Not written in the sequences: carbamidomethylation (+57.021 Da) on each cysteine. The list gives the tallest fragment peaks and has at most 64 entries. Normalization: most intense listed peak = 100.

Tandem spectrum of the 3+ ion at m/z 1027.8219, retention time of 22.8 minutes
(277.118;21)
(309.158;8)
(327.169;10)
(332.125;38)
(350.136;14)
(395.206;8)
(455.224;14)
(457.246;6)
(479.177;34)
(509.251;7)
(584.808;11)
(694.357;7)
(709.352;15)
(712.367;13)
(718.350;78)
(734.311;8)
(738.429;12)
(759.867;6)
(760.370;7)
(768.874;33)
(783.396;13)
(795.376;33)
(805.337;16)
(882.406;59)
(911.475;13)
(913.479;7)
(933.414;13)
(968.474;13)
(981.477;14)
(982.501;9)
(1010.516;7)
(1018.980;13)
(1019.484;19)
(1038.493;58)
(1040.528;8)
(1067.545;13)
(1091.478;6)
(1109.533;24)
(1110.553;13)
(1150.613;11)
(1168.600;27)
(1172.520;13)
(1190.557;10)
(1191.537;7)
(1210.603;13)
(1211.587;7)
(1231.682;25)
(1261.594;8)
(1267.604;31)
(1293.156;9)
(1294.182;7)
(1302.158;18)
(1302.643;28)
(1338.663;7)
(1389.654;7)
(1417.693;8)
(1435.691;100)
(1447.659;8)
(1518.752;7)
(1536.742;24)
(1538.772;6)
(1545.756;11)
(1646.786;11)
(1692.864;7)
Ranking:
1) DSFEPGTAQGTVAQGVTPAGTAGVSGTQNGYR (confident)
Monoisotopic mass: 3080.4435 Da; Precursor error: +0.1 ppm; Intensity explained: 69%; Bonds covered: 19 of 31
Matched peaks: internal-FE at 277.12 | internal-PGTA at 327.17 | b(3)-H2O at 332.13 | b(3) at 350.14 | y(3) at 395.21 | internal-PGTAQ at 455.22 | b(4) at 479.18 | y(4) at 509.25 | y(15)-H2O^2 at 709.35 | y(15)^2 at 718.35 | b(7) at 734.31 | y(16)-H2O^2 at 759.87 | y(16)-NH3^2 at 760.37 | y(16)^2 at 768.87 | y(7) at 795.38 | b(8) at 805.34 | y(8) at 882.41 | y(9) at 981.48 | y(10) at 1038.49 | b(11) at 1091.48 | y(11) at 1109.53 | b(12)-H2O at 1172.52 | y(12) at 1210.60 | b(13) at 1261.59 | y(13) at 1267.60 | y(28)-H2O^2 at 1293.16 | y(28)^2 at 1302.16 | y(14) at 1338.66 | b(14) at 1389.65 | y(15)-H2O at 1417.69 | y(15) at 1435.69 | y(16)-H2O at 1518.75 | y(16) at 1536.74 | b(17) at 1646.79 | y(18) at 1692.86

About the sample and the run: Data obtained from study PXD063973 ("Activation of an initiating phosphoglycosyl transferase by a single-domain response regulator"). The origin of the sample is Myxococcus xanthus DK 1622. Experimental condition: strain: DK1622 background; material: cells. Enzyme: trypsin. Tandem mass spectra were obtained on Orbitrap Exploris 480 by means of HCD fragmentation.